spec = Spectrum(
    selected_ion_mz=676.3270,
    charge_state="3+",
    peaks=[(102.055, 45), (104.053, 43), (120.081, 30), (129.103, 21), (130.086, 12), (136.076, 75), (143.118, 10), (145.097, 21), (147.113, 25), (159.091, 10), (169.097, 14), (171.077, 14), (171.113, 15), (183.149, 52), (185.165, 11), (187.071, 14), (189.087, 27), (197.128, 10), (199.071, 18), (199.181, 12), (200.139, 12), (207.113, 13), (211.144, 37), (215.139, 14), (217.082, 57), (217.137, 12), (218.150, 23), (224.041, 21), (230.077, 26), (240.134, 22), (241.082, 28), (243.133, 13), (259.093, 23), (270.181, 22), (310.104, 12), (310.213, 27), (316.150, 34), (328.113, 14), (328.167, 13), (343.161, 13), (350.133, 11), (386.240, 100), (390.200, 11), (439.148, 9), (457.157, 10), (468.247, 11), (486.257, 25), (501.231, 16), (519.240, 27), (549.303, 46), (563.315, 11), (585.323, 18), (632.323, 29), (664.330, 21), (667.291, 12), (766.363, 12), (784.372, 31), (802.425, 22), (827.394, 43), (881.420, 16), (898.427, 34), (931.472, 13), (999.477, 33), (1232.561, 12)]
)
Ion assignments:
- a1, 102.06
- Imm-M, 104.05
- y1-H2O, 129.10
- y1-NH3, 130.09
- Imm-Y, 136.08
- y3++, 145.10
- y1, 147.11
- int PA, 169.10
- int PI-CO, 183.15
- a2, 189.09
- int LT-H2O, 197.13
- b2-H2O, 199.07
- y2-H2O, 200.14
- int PI, 211.14
- int LT, 215.14
- b2, 217.08
- y2, 218.15
- int PAA, 240.13
- int EE-H2O, 241.08
- int EE, 259.09
- int PIV, 310.21
- b3-H2O, 328.11
- int AYD, 350.13
- y4, 386.24
- b4-H2O, 457.16
- y5, 549.30
- y6, 664.33
- b6-H2O, 667.29
- b7-H2O, 766.36
- b7, 784.37
- y7, 827.39
- y8, 898.43
- y9, 999.48
Match: ESEEPIVMLTAYDYPAAK
Estimated confidence: 99%
Mods: none
Chemical formula: C91H139N19O31S
Precursor error: -0.7 ppm
Explained intensity: 65%
Cleavages seen: 11 of 17
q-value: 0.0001
Source protein: 3-methyl-2-oxobutanoate hydroxymethyltransferase (panB, P52996)
Position in protein: 12-29
Neutral mass: 2025.959 Da
Residues whose order the peaks leave open: E1-S2, E3-V7, M8-L9

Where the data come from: Organism: Bacillus subtilis subsp. subtilis str. 168. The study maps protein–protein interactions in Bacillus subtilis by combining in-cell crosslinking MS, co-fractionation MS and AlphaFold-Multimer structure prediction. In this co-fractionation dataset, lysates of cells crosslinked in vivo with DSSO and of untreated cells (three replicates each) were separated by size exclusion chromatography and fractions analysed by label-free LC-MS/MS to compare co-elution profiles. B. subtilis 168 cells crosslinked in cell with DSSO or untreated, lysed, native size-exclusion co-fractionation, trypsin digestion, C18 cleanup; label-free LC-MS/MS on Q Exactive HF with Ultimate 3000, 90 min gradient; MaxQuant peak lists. Conditions of this sample: strain: 168. The protease here was trypsin.